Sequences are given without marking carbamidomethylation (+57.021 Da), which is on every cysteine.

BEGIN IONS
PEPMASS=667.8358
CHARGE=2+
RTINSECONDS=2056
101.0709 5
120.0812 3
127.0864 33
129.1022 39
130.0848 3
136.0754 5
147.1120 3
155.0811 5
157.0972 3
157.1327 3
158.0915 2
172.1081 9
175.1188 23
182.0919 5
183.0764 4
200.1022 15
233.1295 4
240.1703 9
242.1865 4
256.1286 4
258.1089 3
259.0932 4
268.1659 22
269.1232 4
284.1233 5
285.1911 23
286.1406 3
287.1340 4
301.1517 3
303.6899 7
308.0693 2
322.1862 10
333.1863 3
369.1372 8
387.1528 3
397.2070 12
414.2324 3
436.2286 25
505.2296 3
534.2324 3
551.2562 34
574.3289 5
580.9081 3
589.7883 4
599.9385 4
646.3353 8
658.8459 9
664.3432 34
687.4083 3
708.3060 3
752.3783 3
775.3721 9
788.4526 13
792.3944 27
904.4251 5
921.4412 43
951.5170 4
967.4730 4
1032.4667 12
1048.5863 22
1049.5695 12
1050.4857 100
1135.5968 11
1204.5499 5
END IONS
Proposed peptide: LK[Carbamyl]EEQLDNFR
How sure: 70%
Other candidates: [Carbamyl]-LKEEQLDNFR (prob. 20%)
Observed mass: 1333.657 Da
Matched peaks for the first candidate: imm Q = 101.0709, imm F = 120.0812, y1-NH3 = 158.0915, y1 = 175.1188, internal EQ = 258.1089, internal EE = 259.0932, b2-NH3 = 268.1659, b2 = 285.1911, internal K[Carbamyl]E = 301.1517, y2 = 322.1862, internal EEQ-H2O = 369.1372, internal EEQ = 387.1528, b3-NH3 = 397.2070, b3 = 414.2324, y3 = 436.2286, y4-NH3 = 534.2324, y4 = 551.2562, y5-H2O = 646.3353, y5 = 664.3432, y6-NH3 = 775.3721, y6 = 792.3944, y7 = 921.4412, y8-H2O = 1032.4667, y8 = 1050.4857, y9-NH3 = 1204.5499

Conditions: In terms of species, the sample is from Burkholderia sp. H5.7(2011). Experimental condition: strain: SRS-46; genome: SAMN08567954; material: cells; treatment: uranyl nitrate; dose: 1000 µM uranium; time: 1 day; medium: 4 M medium with 0.04% yeast extract. Digestion protease: trypsin. Which instrument? Q Exactive.